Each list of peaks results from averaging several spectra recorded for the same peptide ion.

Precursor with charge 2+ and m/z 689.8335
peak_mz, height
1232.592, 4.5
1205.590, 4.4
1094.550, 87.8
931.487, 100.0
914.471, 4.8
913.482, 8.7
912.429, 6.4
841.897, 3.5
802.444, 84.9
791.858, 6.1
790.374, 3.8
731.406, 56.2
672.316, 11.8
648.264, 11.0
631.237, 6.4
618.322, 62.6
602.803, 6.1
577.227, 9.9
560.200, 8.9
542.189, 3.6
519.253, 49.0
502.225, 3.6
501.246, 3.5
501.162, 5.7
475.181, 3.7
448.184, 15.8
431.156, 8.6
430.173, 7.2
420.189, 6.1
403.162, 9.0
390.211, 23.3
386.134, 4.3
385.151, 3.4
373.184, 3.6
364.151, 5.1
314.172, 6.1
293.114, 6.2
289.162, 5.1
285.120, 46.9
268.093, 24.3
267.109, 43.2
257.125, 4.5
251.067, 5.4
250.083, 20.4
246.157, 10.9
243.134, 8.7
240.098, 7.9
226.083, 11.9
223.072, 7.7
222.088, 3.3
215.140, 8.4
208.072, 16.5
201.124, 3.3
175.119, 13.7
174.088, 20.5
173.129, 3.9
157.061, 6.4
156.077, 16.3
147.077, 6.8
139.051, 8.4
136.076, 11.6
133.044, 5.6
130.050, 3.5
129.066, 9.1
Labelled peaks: 175.119: y1 +R, 289.162: y2 +N, 390.211: y3 +T, 519.253: y4 +E, 618.322: y5 +V, 731.406: y6 +L, 802.444: y7 +A, 931.487: y8 +E, 1094.550: y9 +Y, 157.061: b1 +[+42.0106]-N, 285.120: b2 +Q, 448.184: b3 +Y, 577.227: b4 +E, 648.264: b5 +A, 373.184: y3-NH3, 501.246: y4-H2O, 502.225: y4-NH3, 913.482: y8-H2O, 1205.590: y10-NH3, 602.803: y10-H2O²⁺, 267.109: b2-H2O, 268.093: b2-NH3, 430.173: b3-H2O, 431.156: b3-NH3, 560.200: b4-NH3, 631.237: b5-NH3, 129.066: a1, 257.125: a2, 420.189: a3, 293.114: int(YE), 314.172: int(EAL), 364.151: int(YEA), 136.076: imm. Y, 914.471: y8-H2O iso1
Sequences that fit:
1. [+42.0106]-NQYEALVETNR [confident, 99%]
PTMs: acetylation on the N-terminus
Chemical formula: C58H91N17O22
Calculated mass: 1377.6525 Da
Cleavages seen: 10 of 10
Protein match: Keratin, type I cuticular Ha3-II (KRT33B, Q14525)
Residues: 230-240

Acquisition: The specimen is from Homo sapiens. MS2 fragmentation method: HCD.